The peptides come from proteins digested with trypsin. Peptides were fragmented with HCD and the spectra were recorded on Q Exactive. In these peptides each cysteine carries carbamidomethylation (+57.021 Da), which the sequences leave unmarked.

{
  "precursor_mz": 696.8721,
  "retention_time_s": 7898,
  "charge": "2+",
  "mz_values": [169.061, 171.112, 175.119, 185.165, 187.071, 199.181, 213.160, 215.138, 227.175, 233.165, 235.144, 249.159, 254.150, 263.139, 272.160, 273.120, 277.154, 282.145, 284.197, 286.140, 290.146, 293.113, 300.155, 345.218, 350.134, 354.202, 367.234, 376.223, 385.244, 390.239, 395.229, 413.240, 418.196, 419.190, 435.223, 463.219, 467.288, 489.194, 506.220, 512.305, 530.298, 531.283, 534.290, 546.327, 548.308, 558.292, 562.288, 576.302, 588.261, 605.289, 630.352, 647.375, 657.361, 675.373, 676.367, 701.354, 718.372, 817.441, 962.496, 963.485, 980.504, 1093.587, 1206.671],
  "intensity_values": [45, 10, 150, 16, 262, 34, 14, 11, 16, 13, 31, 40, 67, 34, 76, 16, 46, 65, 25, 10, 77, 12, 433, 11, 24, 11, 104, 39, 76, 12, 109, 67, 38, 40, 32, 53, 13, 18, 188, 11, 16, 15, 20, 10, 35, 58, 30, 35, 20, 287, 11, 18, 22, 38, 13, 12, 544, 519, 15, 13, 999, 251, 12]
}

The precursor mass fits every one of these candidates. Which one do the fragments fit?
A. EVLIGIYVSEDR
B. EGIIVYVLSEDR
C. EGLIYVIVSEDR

Option: C; peptide: EGLIYVIVSEDR.

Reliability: 99%
Fragment annotation: 169.061 b2-H2O | 171.112 int(GL) | 175.119 y1 | 185.165 int(VI-CO) | 187.071 b2 | 199.181 int(LI-CO) | 213.160 int(VI) | 227.175 int(LI) | 235.144 int(YV-CO) | 249.159 int(IY-CO) | 263.139 int(YV) | 272.160 a3 | 273.120 y2-NH3 | 277.154 int(IY) | 282.145 b3-H2O | 284.197 int(GLI) | 290.146 y2 | 300.155 b3 | 376.223 int(IYV) | 385.244 a4 | 390.239 int(LIY) | 395.229 b4-H2O | 413.240 b4 | 419.190 y3 | 489.194 y4-NH3 | 506.220 y4 | 548.308 a5 | 558.292 b5-H2O | 576.302 b5 | 588.261 y5-NH3 | 605.289 y5 | 647.375 a6 | 657.361 b6-H2O | 675.373 b6 | 718.372 y6 | 817.441 y7 | 962.496 y8-H2O | 963.485 y8-NH3 | 980.504 y8 | 1093.587 y9 | 1206.671 y10